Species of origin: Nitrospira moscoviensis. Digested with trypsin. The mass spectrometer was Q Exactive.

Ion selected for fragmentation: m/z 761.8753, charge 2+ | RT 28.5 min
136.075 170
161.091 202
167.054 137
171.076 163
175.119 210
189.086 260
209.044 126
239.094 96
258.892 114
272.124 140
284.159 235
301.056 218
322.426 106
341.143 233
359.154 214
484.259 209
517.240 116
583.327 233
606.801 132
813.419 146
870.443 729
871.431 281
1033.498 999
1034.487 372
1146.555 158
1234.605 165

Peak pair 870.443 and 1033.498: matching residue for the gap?
Measured gap 163.055 versus residue mass 163.063: a match to tyrosine (Y).

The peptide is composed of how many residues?
Length: 14 residues.

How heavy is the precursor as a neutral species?
It comes to 1521.736 Da, via (m/z − 1.00728) × 2.

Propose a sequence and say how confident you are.
TSTSLYGTEVHATR
Assignment confidence: firm, 99%
Could also be: none close

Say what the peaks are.
175.119  y_1
484.259  y_4
583.327  y_5
813.419  y_7
870.443  y_8
1033.498  y_9
189.086  b_2
171.076  b_2-H2O
272.124  b_3-H2O
359.154  b_4-H2O
161.091  a_2
136.075  Y immonium

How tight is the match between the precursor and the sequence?
The m/z calculates to 761.8784, so the error is -4.1 ppm.